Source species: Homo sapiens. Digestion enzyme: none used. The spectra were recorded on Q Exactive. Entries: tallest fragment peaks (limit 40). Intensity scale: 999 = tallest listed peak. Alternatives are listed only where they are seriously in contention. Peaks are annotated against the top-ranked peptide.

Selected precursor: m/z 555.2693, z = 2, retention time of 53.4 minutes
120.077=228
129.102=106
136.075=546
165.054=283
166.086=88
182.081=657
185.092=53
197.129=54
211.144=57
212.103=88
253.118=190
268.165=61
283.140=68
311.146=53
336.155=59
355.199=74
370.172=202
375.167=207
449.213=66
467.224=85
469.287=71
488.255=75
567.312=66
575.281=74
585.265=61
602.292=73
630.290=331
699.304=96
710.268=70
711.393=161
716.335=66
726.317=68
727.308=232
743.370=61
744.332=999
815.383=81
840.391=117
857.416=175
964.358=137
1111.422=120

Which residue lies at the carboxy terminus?
Tyrosine (Y)

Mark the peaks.
b7 = 744.332, y1 = 182.081, imm Y = 136.075, b6 = 630.290, b7-NH3 = 727.308, PYN internal = 375.167, b4 = 370.172, y2 = 253.118, b8 = 857.416, b8-NH3 = 840.391, b2 = 212.103, b5 = 467.224, a6 = 602.292, b3 = 283.140, b7-H2O = 726.317, a7 = 716.335, b5-H2O = 449.213, SP internal = 185.092

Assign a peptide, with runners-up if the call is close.
NPASPYNLAY
Confidence in the match: 98%

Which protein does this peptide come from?
Renin receptor (ATP6AP2, O75787), residues 288 to 297.

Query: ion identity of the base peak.
Peak m/z 744.332 -> b7: the first 7 residues (NPASPYN), charge 1+.

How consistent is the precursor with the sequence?
The theoretical m/z is 555.2667, which gives an error of +4.6 ppm.